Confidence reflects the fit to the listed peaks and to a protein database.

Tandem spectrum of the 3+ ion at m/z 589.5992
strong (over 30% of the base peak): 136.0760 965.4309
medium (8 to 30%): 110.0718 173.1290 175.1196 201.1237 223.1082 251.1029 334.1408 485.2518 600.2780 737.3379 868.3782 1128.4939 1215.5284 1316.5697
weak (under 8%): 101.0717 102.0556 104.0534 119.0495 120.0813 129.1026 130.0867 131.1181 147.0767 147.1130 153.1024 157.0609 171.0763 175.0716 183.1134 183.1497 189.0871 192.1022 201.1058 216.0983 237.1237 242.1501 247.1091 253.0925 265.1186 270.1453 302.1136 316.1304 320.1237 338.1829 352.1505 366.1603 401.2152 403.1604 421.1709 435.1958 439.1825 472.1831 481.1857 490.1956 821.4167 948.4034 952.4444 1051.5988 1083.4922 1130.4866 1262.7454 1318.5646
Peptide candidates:
#1 ISSYTSYPMHDFYR (confidence 99%)
Molecular formula: C81H111N19O24S; Calculated monoisotopic mass: 1765.7770 Da; Share of listed intensity explained: 84%; Backbone bonds with an ion: 11 of 13; Protein match: F-box only protein 11 (FBXO11, Q86XK2); Position in protein: 839-852; Order not fixed by the main ion series: I1-S2, S3-Y4
Peak annotations:
* 175.1196 = y1
* 338.1829 = y2
* 485.2518 = y3
* 600.2780 = y4
* 737.3379 = y5
* 868.3782 = y6
* 965.4309 = y7
* 1128.4939 = y8
* 1215.5284 = y9
* 1316.5697 = y10
* 201.1237 = b2
* 948.4034 = y7-17
* 183.1134 = b2-18
* 270.1453 = b3-18
* 173.1290 = a2
* 147.0767 = SS-28 internal
* 157.0609 = SS-18 internal
* 171.0763 = TS-18 internal
* 175.0716 = SS internal
* 189.0871 = TS internal
* 223.1082 = SY-28 internal
* 237.1237 = YT-28 internal
* 247.1091 = YT-18 internal
* 251.1029 = SY internal
* 253.0925 = HD internal
* 265.1186 = YT internal
* 334.1408 = SYT-18 internal
* 352.1505 = SYT internal
* 366.1603 = PMH internal
* 439.1825 = SSYT internal
* 481.1857 = PMHD internal
* 104.0534 = imm M
* 110.0718 = imm H
* 120.0813 = imm F
* 136.0760 = imm Y

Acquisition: The sample under study is from Homo sapiens. Conditions of this sample: strain: MCF7; material: whole cell lysate; extract: affinity pull-down on immobilised UNC0965 (biotinylated UNC0638). Peptides were produced with trypsin as the protease. Mass spectrometer used: Q Exactive. Multiply charged fragments may be listed at their singly charged m/z, since the data were charge-deconvoluted.